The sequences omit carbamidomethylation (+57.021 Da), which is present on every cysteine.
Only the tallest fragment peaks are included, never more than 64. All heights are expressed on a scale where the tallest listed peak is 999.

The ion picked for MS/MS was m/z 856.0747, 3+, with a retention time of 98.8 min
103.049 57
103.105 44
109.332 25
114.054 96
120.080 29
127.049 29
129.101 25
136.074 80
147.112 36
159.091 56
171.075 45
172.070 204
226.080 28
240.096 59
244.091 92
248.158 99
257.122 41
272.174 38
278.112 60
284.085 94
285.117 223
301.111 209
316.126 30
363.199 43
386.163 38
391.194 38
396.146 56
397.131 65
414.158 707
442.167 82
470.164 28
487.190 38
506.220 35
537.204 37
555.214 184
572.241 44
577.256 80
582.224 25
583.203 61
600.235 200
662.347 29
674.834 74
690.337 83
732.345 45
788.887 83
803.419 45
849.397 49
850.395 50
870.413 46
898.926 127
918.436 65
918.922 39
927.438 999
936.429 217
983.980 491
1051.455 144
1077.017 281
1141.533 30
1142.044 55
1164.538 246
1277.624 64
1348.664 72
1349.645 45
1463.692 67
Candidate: (ac)-AGNEWIGGYLDAILDSGSGRDETK, almost certain
Chemical formula: C110H168N30O41
Theoretical neutral mass: 2565.1983 Da
Intensity explained: 84%
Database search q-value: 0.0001
Peak assignments:
mz,ion
114.05,b1+
129.10,y1-H2O+
136.07,imm Y
147.11,y1+
159.09,imm W
171.08,b2+
172.07,int(GN)
226.08,int(NE-H2O)
244.09,int(NE)
248.16,y2+
257.12,a3+
278.11,int(GGY)
285.12,b3+
301.11,int(GNE)
316.13,int(EW)
386.16,a4+
391.19,int(IGGY)
396.15,b4-H2O+
397.13,b4-NH3+
414.16,b4+
487.19,int(GNEW)
572.24,a5+
582.22,b5-H2O+
583.20,b5-NH3+
600.24,b5+
674.83,y13++
732.35,y14++
788.89,y15++
849.40,y8+
850.40,precursor-NH3+++
870.41,y16++
898.93,y17++
918.92,y18-NH3++
927.44,y18++
936.43,y9+
983.98,y19++
1051.46,y10+
1077.02,y20++
1141.53,y21++
1142.04,y21++ iso1
1164.54,y11+
1277.62,y12+
1348.66,y13+
1463.69,y14+

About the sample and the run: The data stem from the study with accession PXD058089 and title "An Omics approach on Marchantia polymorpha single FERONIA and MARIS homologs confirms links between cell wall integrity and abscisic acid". Sample organism: Marchantia polymorpha. Sample details: run type: fraction series; material: thallus with rhizoids; pooled conditions: Tak-1, Tak-2, Mpfer-1, Mpmri-1; extract: strong cation exchange fractionation; fraction: SCX fraction 7. Digestion was done with trypsin. Precursors were fragmented using HCD; instrument: Q Exactive Plus.